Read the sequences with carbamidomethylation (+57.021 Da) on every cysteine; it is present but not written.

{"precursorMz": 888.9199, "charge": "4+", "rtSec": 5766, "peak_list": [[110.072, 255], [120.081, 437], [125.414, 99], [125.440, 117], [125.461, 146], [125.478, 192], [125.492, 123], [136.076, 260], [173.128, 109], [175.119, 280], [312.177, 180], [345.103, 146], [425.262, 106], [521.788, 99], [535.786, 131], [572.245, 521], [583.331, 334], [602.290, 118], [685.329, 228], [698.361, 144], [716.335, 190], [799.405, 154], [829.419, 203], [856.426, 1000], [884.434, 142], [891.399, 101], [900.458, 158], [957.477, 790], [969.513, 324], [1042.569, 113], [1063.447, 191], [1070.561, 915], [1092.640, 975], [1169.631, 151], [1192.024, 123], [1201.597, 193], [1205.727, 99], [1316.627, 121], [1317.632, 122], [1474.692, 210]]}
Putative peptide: TYSHLNIAGLVGSIDNDFCGTDMTIGTDSALHR at M+1
Match probability: 0.90
Modifications: only the fixed ones; Formula: C150H235N43O53S2; Intensity explained: 72%; Bond coverage: 20 of 32; Organism: Homo sapiens; Observed mass: 3551.650 Da (M+1 peak); Stretches of unproven order: T1-L5, G12-I14, D15-D17, F18-C19, G20-T21, M23-T24, S29-A30
Fragment matches:
- 175.119: y1
- 312.177: y2
- 425.262: y3
- 583.331: y5
- 698.361: y6
- 799.405: y7
- 856.426: y8
- 969.513: y9
- 1201.597: y11
- 1316.627: y12
- 1474.692: y14
- 891.399: y16^2
- 1063.447: y19^2
- 1192.024: y22^2
- 602.290: b5
- 716.335: b6
- 829.419: b7
- 900.458: b8
- 957.477: b9
- 1070.561: b10
- 535.786: b10^2
- 1169.631: b11
- 1042.569: a10
- 345.103: internal DND
- 110.072: immonium H
- 120.081: immonium F
- 136.076: immonium Y
- 1317.632: y12 M+1

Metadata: Organism(s): Homo sapiens. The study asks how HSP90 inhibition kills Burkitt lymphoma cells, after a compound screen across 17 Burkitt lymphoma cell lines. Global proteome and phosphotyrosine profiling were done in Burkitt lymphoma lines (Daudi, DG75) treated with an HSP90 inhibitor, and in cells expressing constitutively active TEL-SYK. Conditions of this sample: material: Burkitt lymphoma cells; extract: whole proteome; method: Q Exactive LC-MS/MS. For digestion, trypsin was used. The fragments were produced by HCD.